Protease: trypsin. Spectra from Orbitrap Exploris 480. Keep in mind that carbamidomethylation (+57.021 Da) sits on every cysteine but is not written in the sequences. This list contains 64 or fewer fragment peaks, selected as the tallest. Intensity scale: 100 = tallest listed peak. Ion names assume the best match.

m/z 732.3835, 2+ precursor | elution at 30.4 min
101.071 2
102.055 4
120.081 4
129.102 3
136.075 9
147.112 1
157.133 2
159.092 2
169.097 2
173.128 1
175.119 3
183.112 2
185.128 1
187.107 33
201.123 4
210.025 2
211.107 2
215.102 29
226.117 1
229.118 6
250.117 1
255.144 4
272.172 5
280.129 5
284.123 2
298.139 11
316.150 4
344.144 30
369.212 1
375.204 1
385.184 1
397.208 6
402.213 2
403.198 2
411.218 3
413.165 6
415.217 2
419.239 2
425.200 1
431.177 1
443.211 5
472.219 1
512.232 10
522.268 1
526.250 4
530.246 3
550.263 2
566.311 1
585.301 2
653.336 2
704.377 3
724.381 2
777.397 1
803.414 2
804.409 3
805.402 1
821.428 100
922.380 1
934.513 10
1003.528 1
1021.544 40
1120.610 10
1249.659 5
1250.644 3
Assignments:
* 102.055 = imm(E)
* 120.081 = imm(F)
* 169.097 = internal-PA
* 173.128 = internal-SI-CO
* 175.119 = y1
* 183.112 = internal-SI-H2O
* 187.107 = a2
* 201.123 = internal-SI
* 211.107 = internal-VE-H2O
* 215.102 = b2
* 229.118 = internal-VE
* 255.144 = y2-NH3
* 272.172 = y2
* 316.150 = a3
* 344.144 = b3
* 369.212 = internal-SIPA
* 402.213 = y3-NH3
* 403.198 = internal-PASF
* 411.218 = y7(2+)
* 415.217 = a4
* 419.239 = y3
* 425.200 = b4-H2O
* 443.211 = b4
* 512.232 = b5-H2O
* 530.246 = b5
* 550.263 = internal-PASFF
* 566.311 = y4
* 653.336 = y5
* 724.381 = y6
* 803.414 = y7-H2O
* 804.409 = y7-NH3
* 821.428 = y7
* 934.513 = y8
* 1003.528 = y9-H2O
* 1021.544 = y9
* 1120.610 = y10
* 1249.659 = y11
Best candidate: DVEVSIPASFFPR (confidence 99%)
Monoisotopic mass: 1462.7456 Da
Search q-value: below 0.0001